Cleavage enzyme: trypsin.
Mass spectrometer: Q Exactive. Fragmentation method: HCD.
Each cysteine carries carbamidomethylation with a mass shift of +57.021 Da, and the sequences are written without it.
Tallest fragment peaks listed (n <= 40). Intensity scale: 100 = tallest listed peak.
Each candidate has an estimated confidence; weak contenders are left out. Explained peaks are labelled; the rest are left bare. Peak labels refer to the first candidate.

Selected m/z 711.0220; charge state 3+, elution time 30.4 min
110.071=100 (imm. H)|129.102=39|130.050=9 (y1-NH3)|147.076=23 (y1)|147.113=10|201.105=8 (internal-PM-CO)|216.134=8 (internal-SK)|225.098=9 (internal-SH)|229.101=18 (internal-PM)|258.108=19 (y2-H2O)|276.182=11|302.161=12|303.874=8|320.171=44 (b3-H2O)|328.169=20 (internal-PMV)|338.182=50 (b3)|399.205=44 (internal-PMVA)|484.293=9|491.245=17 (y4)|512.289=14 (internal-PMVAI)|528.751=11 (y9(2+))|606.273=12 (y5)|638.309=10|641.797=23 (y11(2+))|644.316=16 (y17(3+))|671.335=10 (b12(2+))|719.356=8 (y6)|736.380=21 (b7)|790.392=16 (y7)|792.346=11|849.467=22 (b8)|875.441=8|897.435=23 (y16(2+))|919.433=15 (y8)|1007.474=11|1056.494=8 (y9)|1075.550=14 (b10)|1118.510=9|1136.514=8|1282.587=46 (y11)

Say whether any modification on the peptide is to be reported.
No, nothing to report.

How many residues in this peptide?
Its length is 19 residues.

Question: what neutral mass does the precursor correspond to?
First m/z − 1.00728, then × 3: 2130.044 Da.

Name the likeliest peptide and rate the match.
LSHPMVAIPEHEALDSKEQ
P(correct): 0.99